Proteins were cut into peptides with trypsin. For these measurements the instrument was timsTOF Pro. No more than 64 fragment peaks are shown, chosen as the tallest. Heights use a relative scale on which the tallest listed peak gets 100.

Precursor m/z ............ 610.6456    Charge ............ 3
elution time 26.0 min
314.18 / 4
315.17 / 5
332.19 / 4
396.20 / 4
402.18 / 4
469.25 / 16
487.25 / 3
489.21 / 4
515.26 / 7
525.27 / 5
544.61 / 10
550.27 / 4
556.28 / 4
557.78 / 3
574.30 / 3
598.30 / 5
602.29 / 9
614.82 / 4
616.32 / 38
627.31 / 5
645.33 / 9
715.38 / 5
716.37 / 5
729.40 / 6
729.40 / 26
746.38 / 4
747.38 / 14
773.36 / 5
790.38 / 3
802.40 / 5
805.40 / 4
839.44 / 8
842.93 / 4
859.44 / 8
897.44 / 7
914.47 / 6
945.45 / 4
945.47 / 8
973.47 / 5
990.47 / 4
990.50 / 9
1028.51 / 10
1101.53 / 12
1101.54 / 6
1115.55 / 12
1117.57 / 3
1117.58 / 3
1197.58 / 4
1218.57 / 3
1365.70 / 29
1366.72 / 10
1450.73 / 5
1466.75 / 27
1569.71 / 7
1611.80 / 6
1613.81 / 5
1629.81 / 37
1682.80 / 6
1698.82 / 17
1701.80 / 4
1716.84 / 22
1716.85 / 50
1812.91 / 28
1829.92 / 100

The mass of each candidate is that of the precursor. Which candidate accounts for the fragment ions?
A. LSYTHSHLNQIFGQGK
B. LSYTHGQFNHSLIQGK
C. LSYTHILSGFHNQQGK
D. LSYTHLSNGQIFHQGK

Candidate D. Matched b and y ions stand at 7 for A, 7 for B, 10 for C and 18 for D.

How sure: almost certain, 99%
Peak annotations: 314.18 = y3-H2O, 315.17 = y3-NH3, 332.19 = y3, 402.18 = internal YTH, 469.25 = y4, 487.25 = b9++, 489.21 = internal SYTH, 602.29 = b5, 614.82 = y11++, 616.32 = y5, 715.38 = b6, 729.40 = y6, 802.40 = b7, 897.44 = y8-NH3, 914.47 = y8, 973.47 = b9, 1028.51 = y9, 1101.53 = b10, 1115.55 = y10, 1197.58 = b11-NH3, 1365.70 = y12, 1466.75 = y13, 1611.80 = y14-H2O, 1629.81 = y14, 1698.82 = y15-H2O, 1716.85 = y15, 1829.92 = p